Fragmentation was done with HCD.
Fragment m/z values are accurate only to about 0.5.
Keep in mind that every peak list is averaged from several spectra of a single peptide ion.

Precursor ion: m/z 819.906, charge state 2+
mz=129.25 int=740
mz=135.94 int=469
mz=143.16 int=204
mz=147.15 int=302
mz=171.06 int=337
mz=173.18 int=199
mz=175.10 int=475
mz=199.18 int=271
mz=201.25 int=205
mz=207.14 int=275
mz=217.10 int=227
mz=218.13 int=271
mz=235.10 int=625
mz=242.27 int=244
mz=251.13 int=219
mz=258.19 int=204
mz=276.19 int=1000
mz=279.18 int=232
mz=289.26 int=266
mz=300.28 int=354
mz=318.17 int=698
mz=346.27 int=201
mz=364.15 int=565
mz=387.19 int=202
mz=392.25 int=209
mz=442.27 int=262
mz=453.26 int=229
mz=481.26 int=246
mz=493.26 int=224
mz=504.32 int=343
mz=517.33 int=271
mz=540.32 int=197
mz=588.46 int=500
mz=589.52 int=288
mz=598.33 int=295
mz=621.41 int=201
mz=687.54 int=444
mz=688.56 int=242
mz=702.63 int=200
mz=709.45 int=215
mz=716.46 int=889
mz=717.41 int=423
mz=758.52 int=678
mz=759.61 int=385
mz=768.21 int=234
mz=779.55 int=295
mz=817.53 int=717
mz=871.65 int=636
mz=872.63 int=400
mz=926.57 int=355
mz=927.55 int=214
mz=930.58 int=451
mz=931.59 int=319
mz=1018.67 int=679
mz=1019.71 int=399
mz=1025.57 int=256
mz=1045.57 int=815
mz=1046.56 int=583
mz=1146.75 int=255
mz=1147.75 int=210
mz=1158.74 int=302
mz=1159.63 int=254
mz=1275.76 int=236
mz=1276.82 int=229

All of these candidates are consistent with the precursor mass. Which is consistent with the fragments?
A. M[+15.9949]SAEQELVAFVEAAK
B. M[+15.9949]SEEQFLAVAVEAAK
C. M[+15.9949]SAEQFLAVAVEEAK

M[+15.9949]SEEQFLAVAVEAAK, choice B.

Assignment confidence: secure
What each peak is: y1 = 147.15 | y2 = 218.13 | y3 = 289.26 | y5 = 517.33 | y6 = 588.46 | y7 = 687.54 | y8 = 758.52 | y9 = 871.65 | y10 = 1018.67 | y11 = 1146.75 | y12 = 1275.76 | b2 = 235.10 | b3 = 364.15 | b4 = 493.26 | b5 = 621.41 | b6 = 768.21 | y1-H2O = 129.25 | b2-H2O = 217.10 | b3-H2O = 346.27 | a2 = 207.14 | y7 iso1 = 688.56 | y8 iso1 = 759.61 | y9 iso1 = 872.63 | y10 iso1 = 1019.71 | y11 iso1 = 1147.75 | y12 iso1 = 1276.82